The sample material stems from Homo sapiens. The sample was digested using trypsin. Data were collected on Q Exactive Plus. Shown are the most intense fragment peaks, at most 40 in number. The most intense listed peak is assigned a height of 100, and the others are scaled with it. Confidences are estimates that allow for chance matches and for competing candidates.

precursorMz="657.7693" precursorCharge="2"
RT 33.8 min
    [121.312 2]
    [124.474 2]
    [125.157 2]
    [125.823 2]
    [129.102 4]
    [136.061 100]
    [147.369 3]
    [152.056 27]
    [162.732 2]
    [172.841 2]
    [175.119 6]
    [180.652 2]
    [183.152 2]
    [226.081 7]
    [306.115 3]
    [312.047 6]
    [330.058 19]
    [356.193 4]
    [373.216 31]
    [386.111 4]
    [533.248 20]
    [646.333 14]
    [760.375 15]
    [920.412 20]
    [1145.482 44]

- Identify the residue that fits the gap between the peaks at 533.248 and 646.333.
  For a gap of 113.085, the match is leucine or isoleucine (L/I), with residue mass 113.084.

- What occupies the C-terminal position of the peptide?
  Arginine, symbol R.

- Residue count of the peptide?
  It has 10 residues.

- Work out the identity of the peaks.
  175.119 y(1) +R | 373.216 y(3) +PT | 533.248 y(4) +C(+57.02) | 646.333 y(5) +L | 760.375 y(6) +N | 920.412 y(7) +C(+57.02) | 356.193 y(3)-NH3

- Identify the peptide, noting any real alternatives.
  VS(+79.97)QC(+57.02)NLC(+57.02)PTR
Match confidence: 0.99
Could also be: none

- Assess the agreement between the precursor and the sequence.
  The error is -1.3 ppm relative to the theoretical m/z of 657.7702.

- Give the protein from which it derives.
  SPATS2-like protein (SPATS2L, Q9NUQ6), residues 530 to 539.

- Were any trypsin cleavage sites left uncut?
  None were missed.